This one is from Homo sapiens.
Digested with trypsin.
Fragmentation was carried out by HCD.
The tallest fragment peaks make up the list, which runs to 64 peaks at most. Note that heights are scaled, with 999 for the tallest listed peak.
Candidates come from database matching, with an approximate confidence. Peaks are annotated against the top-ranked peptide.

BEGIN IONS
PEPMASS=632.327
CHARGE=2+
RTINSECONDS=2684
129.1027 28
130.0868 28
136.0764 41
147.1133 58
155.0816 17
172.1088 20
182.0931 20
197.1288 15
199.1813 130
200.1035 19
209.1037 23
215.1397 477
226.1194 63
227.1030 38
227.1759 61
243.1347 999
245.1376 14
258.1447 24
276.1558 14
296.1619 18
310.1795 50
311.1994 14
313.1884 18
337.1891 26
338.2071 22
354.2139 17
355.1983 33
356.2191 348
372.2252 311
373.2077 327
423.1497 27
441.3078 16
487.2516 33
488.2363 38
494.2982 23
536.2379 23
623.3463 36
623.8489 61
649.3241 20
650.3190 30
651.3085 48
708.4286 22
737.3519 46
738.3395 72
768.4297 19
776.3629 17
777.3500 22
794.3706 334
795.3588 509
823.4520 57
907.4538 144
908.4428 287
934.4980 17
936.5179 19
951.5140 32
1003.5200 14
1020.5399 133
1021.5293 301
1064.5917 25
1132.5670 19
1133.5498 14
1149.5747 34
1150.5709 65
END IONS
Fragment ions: y1 +K = 147.1133, y2 +Q(deam) = 276.1558, y3 +P = 373.2077, y4 +D = 488.2363, y5 +Y = 651.3085, y6 +S = 738.3395, y7 +G = 795.3588, y8 +L = 908.4428, y9 +L = 1021.5293, y10 +E = 1150.5709, b2 +IE = 243.1347, b3 +L = 356.2191, y1-H2O = 129.1027, y1-NH3 = 130.0868, y2-H2O = 258.1447, y3-H2O = 355.1983, y7-H2O = 777.3500, y9-H2O = 1003.5200, y10-H2O = 1132.5670, y10-NH3 = 1133.5498, b3-H2O = 338.2071, a2 = 215.1397, internal LL-CO = 199.1813, internal PQ(deam) = 227.1030, internal LL = 227.1759, internal GSYD = 423.1497, imm. Y = 136.0764
Interpretation: IELLGSYDPQ(deam)K
ID confidence: 99%
Elemental formula: C57H90N12O20
Monoisotopic mass: 1262.6394 Da
Matched intensity: 69%
Taxon: Homo sapiens